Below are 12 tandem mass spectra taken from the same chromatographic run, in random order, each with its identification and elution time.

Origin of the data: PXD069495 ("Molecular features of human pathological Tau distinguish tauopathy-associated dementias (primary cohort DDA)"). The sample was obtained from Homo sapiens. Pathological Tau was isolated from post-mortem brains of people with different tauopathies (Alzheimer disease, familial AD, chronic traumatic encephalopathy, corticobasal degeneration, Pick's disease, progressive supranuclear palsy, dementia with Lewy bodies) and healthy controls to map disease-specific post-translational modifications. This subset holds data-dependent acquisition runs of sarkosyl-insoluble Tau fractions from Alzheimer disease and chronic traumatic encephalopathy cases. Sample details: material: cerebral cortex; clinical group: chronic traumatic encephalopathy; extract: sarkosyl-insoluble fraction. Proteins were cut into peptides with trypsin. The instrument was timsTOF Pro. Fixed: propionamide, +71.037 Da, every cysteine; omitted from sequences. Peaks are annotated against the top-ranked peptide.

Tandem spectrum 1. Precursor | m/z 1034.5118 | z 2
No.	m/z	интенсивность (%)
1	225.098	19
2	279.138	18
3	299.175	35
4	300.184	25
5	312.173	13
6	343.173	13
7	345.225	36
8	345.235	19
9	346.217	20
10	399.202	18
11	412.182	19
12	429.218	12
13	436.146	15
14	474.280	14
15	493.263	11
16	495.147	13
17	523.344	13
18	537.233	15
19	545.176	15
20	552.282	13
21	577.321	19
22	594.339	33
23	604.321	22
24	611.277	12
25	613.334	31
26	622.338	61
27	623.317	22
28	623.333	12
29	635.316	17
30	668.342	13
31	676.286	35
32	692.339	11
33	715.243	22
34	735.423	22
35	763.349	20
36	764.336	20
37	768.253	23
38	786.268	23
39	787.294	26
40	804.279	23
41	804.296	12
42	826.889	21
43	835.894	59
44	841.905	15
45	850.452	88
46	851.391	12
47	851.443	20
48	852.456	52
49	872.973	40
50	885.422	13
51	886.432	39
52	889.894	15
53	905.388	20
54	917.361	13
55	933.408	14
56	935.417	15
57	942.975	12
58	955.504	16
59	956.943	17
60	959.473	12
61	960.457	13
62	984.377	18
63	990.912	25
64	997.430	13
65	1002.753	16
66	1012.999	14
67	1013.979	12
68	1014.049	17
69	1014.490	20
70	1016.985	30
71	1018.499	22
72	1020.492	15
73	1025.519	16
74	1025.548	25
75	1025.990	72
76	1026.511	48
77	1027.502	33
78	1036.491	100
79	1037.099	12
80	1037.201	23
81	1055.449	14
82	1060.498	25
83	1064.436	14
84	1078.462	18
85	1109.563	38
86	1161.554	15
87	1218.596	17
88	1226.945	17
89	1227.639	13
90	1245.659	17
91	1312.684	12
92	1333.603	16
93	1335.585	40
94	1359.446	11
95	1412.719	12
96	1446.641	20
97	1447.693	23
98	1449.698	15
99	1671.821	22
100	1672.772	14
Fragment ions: b3 at 299.175 | y3 at 345.225 | a6 at 594.339 | b6-H2O at 604.321 | b6 at 622.338 | b7 at 735.423 | y6 at 763.349 | y15-H2O^2 at 826.889 | y15^2 at 835.894 | b8 at 850.452 | y16^2 at 885.422 | y8 at 959.473 | prec-H2O^2 at 1025.519 | prec-NH3^2 at 1025.990 | y9 at 1060.498 | b11 at 1109.563 | y10 at 1161.554 | y11 at 1218.596 | y12 at 1333.603
Candidate: NALVSHLDGTTPVCEDIGR
Conf.: 99%
RT: 54.8 min

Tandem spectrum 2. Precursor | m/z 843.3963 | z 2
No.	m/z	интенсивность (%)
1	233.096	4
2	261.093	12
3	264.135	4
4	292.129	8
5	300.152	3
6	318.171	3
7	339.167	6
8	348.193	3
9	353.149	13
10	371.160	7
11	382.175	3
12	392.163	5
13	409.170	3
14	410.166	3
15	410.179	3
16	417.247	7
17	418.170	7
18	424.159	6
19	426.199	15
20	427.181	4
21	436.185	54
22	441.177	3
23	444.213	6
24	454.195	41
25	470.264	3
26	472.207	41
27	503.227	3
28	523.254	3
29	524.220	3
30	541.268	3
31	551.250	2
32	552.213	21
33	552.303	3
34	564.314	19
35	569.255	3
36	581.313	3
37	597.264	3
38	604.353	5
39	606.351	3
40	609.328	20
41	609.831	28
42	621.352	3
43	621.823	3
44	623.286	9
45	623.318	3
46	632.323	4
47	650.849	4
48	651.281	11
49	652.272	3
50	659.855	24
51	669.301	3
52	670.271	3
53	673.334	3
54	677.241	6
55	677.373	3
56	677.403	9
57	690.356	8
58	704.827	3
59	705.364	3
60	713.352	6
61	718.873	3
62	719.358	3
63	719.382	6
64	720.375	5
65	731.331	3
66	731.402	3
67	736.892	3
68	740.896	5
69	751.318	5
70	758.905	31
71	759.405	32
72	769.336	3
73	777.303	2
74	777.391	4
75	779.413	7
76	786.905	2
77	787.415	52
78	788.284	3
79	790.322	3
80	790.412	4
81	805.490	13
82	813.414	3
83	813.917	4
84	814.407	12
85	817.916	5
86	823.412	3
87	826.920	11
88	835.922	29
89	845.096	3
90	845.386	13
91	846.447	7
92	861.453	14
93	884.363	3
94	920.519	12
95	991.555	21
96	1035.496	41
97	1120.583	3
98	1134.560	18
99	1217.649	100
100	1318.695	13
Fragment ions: a2 at 233.096 | b2 at 261.093 | b3 at 424.159 | a4 at 524.220 | b4 at 552.213 | y5 at 604.353 | a5 at 623.286 | b5 at 651.281 | y12-NH3^2 at 704.827 | y12^2 at 713.352 | y6 at 719.382 | y7 at 790.412 | y8 at 861.453 | y9 at 1035.496 | y10 at 1134.560
Candidate: MEYQVCAADMNVLK
Conf.: 99%
RT: 64.8 min

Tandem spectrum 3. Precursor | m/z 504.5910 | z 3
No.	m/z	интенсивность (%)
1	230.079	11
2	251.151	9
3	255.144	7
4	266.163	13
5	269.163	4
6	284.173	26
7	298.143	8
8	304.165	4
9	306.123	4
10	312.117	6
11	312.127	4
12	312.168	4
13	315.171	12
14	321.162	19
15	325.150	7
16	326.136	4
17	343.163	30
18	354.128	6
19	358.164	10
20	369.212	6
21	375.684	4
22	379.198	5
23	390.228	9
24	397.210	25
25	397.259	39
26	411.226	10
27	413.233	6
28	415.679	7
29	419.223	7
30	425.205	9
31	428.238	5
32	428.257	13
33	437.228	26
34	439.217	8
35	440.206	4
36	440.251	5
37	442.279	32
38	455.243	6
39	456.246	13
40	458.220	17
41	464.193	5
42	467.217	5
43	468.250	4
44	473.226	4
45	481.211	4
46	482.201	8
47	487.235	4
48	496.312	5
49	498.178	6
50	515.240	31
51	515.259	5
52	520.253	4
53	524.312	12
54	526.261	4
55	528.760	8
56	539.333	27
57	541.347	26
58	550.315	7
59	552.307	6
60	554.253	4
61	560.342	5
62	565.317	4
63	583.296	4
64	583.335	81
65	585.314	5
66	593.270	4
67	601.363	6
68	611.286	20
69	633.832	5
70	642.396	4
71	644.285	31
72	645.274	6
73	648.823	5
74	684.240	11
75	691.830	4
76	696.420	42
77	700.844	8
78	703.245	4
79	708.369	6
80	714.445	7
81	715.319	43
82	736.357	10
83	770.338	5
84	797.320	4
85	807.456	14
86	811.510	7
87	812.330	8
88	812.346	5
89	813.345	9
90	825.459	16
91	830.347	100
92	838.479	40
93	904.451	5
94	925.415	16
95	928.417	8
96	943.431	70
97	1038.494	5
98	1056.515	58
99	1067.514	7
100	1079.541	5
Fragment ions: a3 at 315.171 | y2 at 321.162 | b3-H2O at 325.150 | b3-NH3 at 326.136 | b3 at 343.163 | y6^2 at 358.164 | y7^2 at 415.679 | b4-NH3 at 439.217 | y3-H2O at 440.206 | b4 at 456.246 | y3 at 458.220 | int. EGHC at 498.178 | y4 at 515.240 | y9-NH3^2 at 520.253 | y9^2 at 528.760 | b5-NH3 at 552.307 | y5 at 644.285 | y6 at 715.319 | y7-H2O at 812.330 | y7 at 830.347 | y8-H2O at 925.415 | y8 at 943.431 | y9-H2O at 1038.494 | y9 at 1056.515
Candidate: LDNILLDAEGHCK
Conf.: 99%
RT: 51.6 min

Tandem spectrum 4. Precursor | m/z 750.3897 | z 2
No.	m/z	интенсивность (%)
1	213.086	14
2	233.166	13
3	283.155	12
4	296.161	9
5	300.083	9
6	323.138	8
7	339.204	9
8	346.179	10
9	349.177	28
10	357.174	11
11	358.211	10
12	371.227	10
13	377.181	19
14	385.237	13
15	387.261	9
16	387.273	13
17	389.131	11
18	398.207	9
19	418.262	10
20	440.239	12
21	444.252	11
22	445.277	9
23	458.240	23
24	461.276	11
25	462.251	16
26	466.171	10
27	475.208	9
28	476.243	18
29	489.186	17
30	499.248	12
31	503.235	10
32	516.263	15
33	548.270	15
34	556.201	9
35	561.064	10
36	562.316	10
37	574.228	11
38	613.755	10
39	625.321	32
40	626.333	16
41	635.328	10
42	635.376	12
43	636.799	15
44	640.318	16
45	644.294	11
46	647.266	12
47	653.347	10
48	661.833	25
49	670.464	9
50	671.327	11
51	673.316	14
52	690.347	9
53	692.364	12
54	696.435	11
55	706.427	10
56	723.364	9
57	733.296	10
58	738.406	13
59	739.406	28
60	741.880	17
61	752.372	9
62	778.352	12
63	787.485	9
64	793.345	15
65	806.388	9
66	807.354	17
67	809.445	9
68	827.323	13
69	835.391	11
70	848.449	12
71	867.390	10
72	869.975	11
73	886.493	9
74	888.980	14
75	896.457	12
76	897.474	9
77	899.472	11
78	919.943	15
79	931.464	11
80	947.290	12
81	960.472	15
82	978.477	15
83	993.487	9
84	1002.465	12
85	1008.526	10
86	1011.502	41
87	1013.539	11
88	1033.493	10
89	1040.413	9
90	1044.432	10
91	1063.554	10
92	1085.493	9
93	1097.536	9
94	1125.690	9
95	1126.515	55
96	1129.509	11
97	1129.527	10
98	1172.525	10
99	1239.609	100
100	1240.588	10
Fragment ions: a2 at 233.166 | y3 at 349.177 | int. DDSA at 389.131 | y4-H2O at 444.252 | int. ALYL at 461.276 | y4 at 462.251 | y5 at 625.321 | b6-H2O at 673.316 | y6 at 738.406 | prec-NH3^2 at 741.880 | y7 at 809.445 | y8 at 896.457 | y9-H2O at 993.487 | y9 at 1011.502 | y10 at 1126.515 | y11 at 1239.609
Candidate: FILDDSALYLSDK
Conf.: 99%
RT: 80.0 min

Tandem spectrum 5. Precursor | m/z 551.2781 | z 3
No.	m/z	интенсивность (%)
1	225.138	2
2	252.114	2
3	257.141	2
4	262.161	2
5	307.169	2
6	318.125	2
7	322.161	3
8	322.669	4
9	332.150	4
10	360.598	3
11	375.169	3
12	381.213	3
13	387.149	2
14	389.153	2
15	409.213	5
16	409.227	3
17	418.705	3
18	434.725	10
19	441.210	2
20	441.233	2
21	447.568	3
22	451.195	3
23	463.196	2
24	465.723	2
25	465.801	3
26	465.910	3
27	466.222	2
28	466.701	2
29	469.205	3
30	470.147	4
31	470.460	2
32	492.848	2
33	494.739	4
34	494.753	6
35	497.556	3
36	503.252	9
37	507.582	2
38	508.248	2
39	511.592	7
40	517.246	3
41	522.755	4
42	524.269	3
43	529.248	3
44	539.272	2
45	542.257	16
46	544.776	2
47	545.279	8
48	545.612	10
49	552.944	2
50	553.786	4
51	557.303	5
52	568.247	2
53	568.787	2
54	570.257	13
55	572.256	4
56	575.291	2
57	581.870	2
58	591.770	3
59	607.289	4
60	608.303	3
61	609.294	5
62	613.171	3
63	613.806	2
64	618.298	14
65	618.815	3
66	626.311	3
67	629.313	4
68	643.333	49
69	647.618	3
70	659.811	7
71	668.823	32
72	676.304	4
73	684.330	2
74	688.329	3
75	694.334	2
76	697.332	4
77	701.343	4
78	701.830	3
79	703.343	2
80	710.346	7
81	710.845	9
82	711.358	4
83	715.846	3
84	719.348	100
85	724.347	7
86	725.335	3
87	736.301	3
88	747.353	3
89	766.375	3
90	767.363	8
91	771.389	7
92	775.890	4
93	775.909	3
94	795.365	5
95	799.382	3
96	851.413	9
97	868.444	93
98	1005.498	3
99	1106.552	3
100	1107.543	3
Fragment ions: y3 at 409.213 | y7^2 at 434.725 | int. TETH at 469.205 | y8-NH3^2 at 494.739 | y8^2 at 503.252 | y4-NH3 at 529.248 | b10-H2O^2 at 544.776 | prec-H2O^3 at 545.279 | prec-NH3^3 at 545.612 | b10^2 at 553.786 | y10-H2O^2 at 609.294 | y10^2 at 618.298 | y5-NH3 at 626.311 | b6-H2O at 629.313 | y5 at 643.333 | y11-H2O^2 at 659.811 | y11^2 at 668.823 | int. PQPHFS at 694.334 | y12-H2O^2 at 710.346 | y12-NH3^2 at 710.845 | y12^2 at 719.348 | b7-H2O at 766.375 | y13-NH3^2 at 767.363 | y6 at 771.389 | y13^2 at 775.890 | y7-NH3 at 851.413 | y7 at 868.444 | y8 at 1005.498 | b10 at 1106.552
Candidate: TLTTETHPQPHFSR
Conf.: 99%
RT: 23.2 min

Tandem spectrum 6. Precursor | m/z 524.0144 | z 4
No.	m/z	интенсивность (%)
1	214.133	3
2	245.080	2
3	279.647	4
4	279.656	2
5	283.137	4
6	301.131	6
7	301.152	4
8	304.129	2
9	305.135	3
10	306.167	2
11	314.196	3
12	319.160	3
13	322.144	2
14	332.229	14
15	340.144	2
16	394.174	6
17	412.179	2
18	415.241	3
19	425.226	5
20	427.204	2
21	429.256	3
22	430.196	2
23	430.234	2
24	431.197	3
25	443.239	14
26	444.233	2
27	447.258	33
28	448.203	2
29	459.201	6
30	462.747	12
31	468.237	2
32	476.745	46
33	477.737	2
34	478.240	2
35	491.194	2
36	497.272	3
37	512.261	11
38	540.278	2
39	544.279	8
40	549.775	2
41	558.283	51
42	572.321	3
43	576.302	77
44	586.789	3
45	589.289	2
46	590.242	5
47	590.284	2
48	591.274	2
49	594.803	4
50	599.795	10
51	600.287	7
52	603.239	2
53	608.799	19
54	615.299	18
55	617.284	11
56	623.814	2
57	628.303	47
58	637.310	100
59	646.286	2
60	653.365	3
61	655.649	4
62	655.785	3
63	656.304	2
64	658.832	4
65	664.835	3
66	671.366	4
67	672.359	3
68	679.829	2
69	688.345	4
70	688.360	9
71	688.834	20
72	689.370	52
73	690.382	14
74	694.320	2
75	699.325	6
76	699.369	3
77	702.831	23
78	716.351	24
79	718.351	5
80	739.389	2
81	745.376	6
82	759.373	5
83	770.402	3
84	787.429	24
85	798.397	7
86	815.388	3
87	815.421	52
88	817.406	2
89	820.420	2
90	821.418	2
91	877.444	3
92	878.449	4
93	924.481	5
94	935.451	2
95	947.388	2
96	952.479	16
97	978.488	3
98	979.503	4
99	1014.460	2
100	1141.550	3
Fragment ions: b2 at 214.133 | int. ED at 245.080 | y5-H2O^2 at 279.647 | int. HY at 301.131 | int. DGK at 301.152 | a3 at 314.196 | y3 at 332.229 | a4 at 415.241 | b4-H2O at 425.226 | int. EDGK at 430.196 | y4-NH3 at 430.234 | int. GMLE at 431.197 | b4 at 443.239 | y4 at 447.258 | int. HYTG at 459.201 | b8-NH3^2 at 468.237 | b8^2 at 476.745 | b9^2 at 558.283 | y5 at 576.302 | a5 at 589.289 | b10-H2O^2 at 599.795 | b10-NH3^2 at 600.287 | b10^2 at 608.799 | b5 at 617.284 | b11-H2O^2 at 628.303 | b11^2 at 637.310 | y6-H2O at 671.366 | y6-NH3 at 672.359 | a6 at 688.360 | b12-NH3^2 at 694.320 | b6-NH3 at 699.325 | b12^2 at 702.831 | b6 at 716.351 | b13^2 at 759.373 | a7 at 787.429 | b7-NH3 at 798.397 | b14-NH3^2 at 815.388 | b7 at 815.421 | y7 at 820.420 | y8 at 877.444 | a8 at 924.481 | b8-NH3 at 935.451 | b8 at 952.479 | y9 at 978.488 | y10 at 1141.550
Candidate: RGQTCVVHYTGMLEDGKK
Conf.: 99%
RT: 28.9 min

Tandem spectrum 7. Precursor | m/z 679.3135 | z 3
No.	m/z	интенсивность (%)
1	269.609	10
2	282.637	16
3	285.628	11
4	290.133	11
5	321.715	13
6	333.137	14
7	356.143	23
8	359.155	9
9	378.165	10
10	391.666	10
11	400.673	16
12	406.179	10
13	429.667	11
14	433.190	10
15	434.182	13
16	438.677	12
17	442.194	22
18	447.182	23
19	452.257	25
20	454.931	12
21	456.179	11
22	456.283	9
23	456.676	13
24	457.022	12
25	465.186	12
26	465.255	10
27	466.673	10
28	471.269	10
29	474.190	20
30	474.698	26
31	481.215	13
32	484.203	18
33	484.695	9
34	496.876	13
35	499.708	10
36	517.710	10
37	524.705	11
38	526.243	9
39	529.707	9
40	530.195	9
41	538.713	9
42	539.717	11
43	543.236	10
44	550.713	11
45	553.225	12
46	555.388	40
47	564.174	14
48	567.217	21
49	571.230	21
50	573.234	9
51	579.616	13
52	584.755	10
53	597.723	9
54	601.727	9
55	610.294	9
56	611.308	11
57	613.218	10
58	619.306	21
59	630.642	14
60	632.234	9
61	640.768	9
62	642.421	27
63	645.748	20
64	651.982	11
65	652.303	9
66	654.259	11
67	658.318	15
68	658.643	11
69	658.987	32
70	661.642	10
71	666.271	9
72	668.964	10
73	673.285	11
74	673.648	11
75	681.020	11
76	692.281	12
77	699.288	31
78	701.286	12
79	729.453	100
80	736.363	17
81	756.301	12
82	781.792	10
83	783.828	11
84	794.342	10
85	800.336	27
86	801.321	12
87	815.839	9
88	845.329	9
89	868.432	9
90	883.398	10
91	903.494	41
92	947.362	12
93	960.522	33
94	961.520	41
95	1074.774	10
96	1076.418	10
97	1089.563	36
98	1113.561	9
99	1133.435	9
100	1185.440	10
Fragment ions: y6^2 at 321.715 | b3 at 356.143 | b7-H2O^2 at 391.666 | b7^2 at 400.673 | y8^2 at 452.257 | b8-H2O^2 at 465.186 | b8^2 at 474.190 | int. HQSQ at 481.215 | b4 at 484.203 | b9-H2O^2 at 529.707 | b9-NH3^2 at 530.195 | b9^2 at 538.713 | a5 at 543.236 | b5-H2O at 553.225 | y5 at 555.388 | b10^2 at 567.217 | b5 at 571.230 | y11-NH3^2 at 610.294 | y6 at 642.421 | prec-NH3^3 at 673.648 | b6 at 699.288 | y7 at 729.453 | b7 at 800.336 | y8 at 903.494 | b8 at 947.362 | y9 at 960.522 | b9 at 1076.418 | y10 at 1089.563 | b10 at 1133.435
Candidate: AM(ox)HQSQTM(ox)EGCSSPIVVK
Conf.: 99%
RT: 23.6 min

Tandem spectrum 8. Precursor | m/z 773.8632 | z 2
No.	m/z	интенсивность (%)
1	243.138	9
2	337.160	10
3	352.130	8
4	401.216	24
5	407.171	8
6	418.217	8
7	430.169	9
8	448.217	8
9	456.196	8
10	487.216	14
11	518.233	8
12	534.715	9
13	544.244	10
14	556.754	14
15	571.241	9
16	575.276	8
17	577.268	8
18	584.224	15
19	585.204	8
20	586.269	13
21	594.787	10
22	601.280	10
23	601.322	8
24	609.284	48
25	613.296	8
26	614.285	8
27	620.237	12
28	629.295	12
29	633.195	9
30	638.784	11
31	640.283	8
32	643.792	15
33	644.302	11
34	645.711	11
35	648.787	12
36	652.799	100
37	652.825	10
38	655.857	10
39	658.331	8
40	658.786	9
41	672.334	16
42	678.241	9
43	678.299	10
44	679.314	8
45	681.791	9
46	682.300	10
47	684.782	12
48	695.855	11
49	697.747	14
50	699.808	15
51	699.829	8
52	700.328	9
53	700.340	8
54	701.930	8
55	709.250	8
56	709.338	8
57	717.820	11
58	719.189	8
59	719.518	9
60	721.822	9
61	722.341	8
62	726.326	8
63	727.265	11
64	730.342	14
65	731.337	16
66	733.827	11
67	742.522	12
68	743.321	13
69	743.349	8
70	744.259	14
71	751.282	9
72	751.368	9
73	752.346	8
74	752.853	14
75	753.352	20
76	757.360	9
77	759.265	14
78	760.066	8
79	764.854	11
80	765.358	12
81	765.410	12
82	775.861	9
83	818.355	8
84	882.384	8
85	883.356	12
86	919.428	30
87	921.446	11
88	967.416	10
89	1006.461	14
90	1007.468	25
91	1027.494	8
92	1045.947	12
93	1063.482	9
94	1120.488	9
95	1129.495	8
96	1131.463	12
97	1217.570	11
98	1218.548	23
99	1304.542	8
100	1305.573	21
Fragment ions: b2 at 243.138 | y3 at 401.216 | y5 at 601.322 | y11^2 at 609.284 | y12-H2O^2 at 643.792 | y12^2 at 652.799 | y6-H2O at 757.360 | prec-H2O^2 at 764.854 | prec-NH3^2 at 765.358 | y8 at 919.428 | y9 at 1006.461 | y10 at 1120.488 | b11-NH3 at 1129.495 | y11 at 1217.570
Candidate: LESPNSGSCSLPER
Conf.: 99%
RT: 32.1 min

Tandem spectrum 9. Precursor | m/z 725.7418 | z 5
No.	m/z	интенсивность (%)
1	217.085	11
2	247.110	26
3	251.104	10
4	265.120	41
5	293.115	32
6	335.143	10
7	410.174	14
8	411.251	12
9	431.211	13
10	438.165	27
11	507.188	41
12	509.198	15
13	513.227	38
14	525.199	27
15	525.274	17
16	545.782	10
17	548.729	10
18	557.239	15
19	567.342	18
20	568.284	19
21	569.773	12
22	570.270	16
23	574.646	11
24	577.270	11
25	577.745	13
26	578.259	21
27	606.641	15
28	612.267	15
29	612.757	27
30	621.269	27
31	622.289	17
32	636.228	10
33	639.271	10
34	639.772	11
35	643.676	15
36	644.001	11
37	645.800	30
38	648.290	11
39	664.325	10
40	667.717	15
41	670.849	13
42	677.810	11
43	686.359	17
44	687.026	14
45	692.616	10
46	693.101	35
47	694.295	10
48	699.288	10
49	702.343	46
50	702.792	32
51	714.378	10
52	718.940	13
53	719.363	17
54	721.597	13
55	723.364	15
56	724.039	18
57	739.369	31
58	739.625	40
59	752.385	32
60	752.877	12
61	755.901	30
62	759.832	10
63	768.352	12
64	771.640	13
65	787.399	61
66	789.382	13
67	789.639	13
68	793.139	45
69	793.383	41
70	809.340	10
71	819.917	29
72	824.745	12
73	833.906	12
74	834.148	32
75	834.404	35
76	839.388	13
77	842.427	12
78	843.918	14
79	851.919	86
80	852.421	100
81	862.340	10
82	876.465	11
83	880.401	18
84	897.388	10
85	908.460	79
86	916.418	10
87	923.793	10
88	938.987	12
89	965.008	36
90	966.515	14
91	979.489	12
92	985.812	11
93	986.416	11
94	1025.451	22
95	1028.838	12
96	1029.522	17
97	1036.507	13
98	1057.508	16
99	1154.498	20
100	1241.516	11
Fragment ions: a2 at 265.120 | b2 at 293.115 | y3 at 411.251 | b3-H2O at 438.165 | b4-H2O at 525.199 | y13^3 at 525.274 | y5 at 567.342 | y14^3 at 568.284 | y9^2 at 577.270 | y16^3 at 643.676 | y10^2 at 645.800 | y17^3 at 686.359 | y11^2 at 702.343 | y6 at 714.378 | y13^2 at 787.399 | y14-CH4SO^2 at 819.917 | y20^3 at 824.745 | y7 at 842.427 | y14^2 at 851.919 | y14^2+i at 852.421 | y15-CH4SO^2 at 876.465 | y15^2 at 908.460 | y16^2 at 965.008 | y8 at 979.489
Candidate: EYYSEADASHCIQQILEAVLHCHQM(ox)GVVHR
Conf.: 99%
RT: 101.0 min

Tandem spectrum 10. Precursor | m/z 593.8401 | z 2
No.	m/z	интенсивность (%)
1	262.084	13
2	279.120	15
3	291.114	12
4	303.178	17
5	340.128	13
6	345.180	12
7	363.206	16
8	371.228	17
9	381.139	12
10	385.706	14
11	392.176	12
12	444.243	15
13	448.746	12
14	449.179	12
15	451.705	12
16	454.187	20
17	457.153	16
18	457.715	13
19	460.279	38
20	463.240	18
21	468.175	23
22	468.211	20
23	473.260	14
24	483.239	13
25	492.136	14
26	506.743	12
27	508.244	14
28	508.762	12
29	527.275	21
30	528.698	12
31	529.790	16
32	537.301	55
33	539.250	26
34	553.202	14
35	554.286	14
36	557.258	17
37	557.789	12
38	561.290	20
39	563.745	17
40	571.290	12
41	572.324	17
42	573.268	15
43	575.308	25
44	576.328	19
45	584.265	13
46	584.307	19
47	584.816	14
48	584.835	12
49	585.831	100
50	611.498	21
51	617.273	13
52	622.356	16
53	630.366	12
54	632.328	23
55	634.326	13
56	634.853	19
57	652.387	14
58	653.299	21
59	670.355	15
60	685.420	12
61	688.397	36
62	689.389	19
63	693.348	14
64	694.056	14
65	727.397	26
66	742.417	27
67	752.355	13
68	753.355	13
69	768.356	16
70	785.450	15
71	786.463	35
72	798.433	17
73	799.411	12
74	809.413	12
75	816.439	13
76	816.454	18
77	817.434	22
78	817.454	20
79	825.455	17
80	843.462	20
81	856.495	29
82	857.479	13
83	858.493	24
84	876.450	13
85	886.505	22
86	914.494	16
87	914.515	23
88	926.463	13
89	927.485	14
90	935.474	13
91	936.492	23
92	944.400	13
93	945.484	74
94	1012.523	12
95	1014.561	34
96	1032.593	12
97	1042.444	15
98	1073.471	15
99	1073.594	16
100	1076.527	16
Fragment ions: b3 at 371.228 | y4 at 460.279 | y9^2 at 537.301 | y5 at 575.308 | prec-H2O^2 at 584.835 | y6 at 688.397 | b6 at 727.397 | b7 at 798.433 | y7-NH3 at 799.411 | y7 at 816.439 | y8-H2O at 927.485 | y8 at 945.484 | y9 at 1073.594
Candidate: LKEQLDALEK
Conf.: 99%
RT: 30.7 min

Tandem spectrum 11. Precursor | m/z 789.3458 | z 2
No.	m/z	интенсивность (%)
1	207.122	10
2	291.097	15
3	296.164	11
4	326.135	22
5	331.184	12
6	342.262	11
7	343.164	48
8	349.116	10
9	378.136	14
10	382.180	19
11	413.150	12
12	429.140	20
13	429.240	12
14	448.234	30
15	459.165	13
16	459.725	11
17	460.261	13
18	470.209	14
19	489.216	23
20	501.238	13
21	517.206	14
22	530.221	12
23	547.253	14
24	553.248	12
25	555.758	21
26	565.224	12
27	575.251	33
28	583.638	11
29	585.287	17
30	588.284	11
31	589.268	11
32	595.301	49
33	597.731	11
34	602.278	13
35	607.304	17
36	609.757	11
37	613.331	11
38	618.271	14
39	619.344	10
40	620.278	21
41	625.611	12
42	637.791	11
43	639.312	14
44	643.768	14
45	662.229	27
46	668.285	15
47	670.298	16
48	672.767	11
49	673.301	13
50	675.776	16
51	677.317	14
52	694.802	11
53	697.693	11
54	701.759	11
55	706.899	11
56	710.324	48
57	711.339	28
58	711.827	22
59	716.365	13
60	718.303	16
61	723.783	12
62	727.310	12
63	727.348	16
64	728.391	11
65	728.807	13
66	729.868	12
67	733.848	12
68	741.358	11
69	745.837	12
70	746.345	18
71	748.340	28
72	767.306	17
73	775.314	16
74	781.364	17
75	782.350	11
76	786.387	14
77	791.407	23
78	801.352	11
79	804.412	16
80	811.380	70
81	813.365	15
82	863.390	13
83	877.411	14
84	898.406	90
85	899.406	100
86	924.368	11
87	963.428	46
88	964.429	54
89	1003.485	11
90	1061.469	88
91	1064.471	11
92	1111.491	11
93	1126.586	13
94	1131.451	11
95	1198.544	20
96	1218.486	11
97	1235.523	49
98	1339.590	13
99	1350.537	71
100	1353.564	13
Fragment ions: b3-NH3 at 326.135 | b3 at 343.164 | y3 at 448.234 | a4 at 489.216 | b4 at 517.206 | y4 at 595.301 | y9-NH3^2 at 609.757 | y9^2 at 618.271 | y10^2 at 675.776 | y5 at 710.324 | b6 at 767.306 | y6 at 811.380 | y7 at 898.406 | y7+i at 899.406 | y8 at 1061.469 | y9-NH3 at 1218.486 | y9 at 1235.523 | y10 at 1350.537
Candidate: NIDCYSTDFCVR
Conf.: 99%
RT: 54.4 min

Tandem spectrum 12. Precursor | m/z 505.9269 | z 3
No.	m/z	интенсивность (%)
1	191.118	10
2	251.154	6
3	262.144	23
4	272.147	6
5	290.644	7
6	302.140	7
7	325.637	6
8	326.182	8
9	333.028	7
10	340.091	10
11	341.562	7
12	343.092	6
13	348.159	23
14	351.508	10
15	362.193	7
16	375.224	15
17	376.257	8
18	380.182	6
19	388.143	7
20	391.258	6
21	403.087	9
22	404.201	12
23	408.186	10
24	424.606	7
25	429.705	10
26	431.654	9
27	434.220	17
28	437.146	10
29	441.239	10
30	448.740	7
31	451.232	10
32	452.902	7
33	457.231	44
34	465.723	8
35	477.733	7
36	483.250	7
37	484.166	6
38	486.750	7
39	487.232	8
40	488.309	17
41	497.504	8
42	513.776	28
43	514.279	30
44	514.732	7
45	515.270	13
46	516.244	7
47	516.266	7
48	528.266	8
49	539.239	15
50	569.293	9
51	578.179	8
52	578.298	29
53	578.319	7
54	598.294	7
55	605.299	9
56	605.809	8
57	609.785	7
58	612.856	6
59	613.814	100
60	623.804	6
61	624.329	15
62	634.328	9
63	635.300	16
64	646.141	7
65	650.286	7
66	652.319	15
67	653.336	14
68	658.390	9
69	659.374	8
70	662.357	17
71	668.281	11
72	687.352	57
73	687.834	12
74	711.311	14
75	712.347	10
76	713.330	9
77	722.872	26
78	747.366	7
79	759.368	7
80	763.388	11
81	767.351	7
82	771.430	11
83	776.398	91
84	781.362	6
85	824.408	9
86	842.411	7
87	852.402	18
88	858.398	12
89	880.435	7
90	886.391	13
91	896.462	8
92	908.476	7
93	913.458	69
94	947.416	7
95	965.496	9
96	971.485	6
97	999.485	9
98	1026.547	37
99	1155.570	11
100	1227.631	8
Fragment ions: y2 at 262.144 | int. FAE at 348.159 | y3 at 375.224 | int. AELH at 451.232 | y7^2 at 457.231 | y4 at 488.309 | y8^2 at 513.776 | y8^2+i at 514.279 | b9^2 at 514.732 | int. NCII at 515.270 | int. LHNC at 539.239 | y9-H2O^2 at 569.293 | y9^2 at 578.298 | y10-NH3^2 at 605.299 | y10^2 at 613.814 | y5 at 662.357 | y11^2 at 687.352 | y12^2 at 722.872 | y6-NH3 at 759.368 | y6 at 776.398 | y7 at 913.458 | y8 at 1026.547 | y9 at 1155.570
Candidate: AAFAELHNCIIDK
Conf.: 99%
RT: 49.3 min